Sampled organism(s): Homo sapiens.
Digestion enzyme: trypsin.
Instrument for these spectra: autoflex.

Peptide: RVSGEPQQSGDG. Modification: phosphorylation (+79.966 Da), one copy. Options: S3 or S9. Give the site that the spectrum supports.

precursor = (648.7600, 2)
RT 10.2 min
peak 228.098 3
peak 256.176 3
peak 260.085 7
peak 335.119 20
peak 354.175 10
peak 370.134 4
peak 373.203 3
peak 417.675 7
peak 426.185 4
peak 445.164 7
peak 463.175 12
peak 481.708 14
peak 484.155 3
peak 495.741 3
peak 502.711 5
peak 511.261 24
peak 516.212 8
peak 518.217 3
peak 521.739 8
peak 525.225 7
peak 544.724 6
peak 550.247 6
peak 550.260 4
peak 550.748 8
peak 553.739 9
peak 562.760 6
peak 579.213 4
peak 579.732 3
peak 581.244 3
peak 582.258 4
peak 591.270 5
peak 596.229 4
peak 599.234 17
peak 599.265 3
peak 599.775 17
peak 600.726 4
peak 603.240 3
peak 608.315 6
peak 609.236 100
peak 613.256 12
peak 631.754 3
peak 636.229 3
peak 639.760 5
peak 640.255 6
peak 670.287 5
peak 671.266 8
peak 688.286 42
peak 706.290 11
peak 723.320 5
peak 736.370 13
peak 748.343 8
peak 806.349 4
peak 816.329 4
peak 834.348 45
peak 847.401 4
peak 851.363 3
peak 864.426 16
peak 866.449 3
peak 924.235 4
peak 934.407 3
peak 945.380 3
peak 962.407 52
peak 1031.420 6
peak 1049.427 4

Localization to S3 is in line with b5 at 609.236, b7 at 834.348 and b8 at 962.407; localization to S9 is not. The site turns out to be S3: RVS[Phospho]GEPQQSGDG.

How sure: 99%
Fragment matches:
- 335.119: y4
- 463.175: y5
- 688.286: y7
- 256.176: b2
- 609.236: b5
- 706.290: b6
- 834.348: b7
- 417.675: b7 2+
- 962.407: b8
- 481.708: b8 2+
- 1049.427: b9
- 525.225: b9 2+
- 553.739: b10 2+
- 445.164: y5-H2O
- 670.287: y7-H2O
- 671.266: y7-NH3
- 511.261: b5-H3PO4
- 608.315: b6-H3PO4
- 736.370: b7-H3PO4
- 816.329: b7-H2O
- 864.426: b8-H3PO4
- 945.380: b8-NH3
- 1031.420: b9-H2O
- 516.212: b9-H2O 2+
- 544.724: b10-H2O 2+
- 581.244: a5
- 806.349: a7
- 934.407: a8
- 599.775: precursor-H3PO4 2+
- 639.760: precursor-H2O 2+
- 640.255: precursor-NH3 2+
- 260.085: internal SGD
- 354.175: internal PQQ
- 613.256: internal PQQSGD